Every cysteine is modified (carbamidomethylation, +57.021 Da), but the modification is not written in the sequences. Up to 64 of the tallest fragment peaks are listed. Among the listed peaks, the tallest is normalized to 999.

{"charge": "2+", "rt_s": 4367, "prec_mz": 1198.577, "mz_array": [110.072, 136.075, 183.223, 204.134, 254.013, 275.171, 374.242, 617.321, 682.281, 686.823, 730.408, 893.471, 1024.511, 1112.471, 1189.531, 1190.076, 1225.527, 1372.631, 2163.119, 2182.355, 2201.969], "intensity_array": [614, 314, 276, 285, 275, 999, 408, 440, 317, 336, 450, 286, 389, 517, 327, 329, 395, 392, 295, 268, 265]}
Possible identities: unidentified

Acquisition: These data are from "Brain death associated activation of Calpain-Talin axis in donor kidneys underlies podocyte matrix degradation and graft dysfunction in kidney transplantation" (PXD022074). Species sampled: Homo sapiens. Sample conditions: run type: fraction series; material: kidney cortex biopsy, pooled; fraction: gel slice 14. Cleavage enzyme: trypsin. Instrument = Q Exactive HF.